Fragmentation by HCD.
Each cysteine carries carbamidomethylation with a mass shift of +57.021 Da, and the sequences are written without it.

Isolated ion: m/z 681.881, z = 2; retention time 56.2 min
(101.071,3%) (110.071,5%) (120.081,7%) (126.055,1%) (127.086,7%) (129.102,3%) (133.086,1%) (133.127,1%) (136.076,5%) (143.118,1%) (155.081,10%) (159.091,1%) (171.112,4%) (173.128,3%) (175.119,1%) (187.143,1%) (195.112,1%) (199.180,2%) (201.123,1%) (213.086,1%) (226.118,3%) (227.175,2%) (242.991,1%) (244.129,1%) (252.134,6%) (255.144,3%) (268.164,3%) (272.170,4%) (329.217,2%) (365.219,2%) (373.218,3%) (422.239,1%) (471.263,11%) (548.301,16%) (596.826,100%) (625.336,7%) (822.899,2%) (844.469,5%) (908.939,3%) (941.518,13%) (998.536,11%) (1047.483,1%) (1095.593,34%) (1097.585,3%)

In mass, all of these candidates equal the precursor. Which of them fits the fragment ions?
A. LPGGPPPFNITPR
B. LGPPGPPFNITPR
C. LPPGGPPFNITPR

Best fit: B

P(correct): 0.99
Ions assigned:
* 120.081 = immonium F
* 127.086 = internal-GP-CO
* 143.118 = a2
* 155.081 = internal-GP
* 171.112 = b2
* 175.119 = y1
* 195.112 = internal-PP
* 252.134 = internal-GPP
* 255.144 = y2-NH3
* 268.164 = b3
* 272.170 = y2
* 365.219 = b4
* 373.218 = y3
* 422.239 = b5
* 471.263 = y8(2+)
* 548.301 = y10(2+)
* 596.826 = y11(2+)
* 625.336 = y12(2+)
* 844.469 = y7
* 941.518 = y8
* 998.536 = y9
* 1095.593 = y10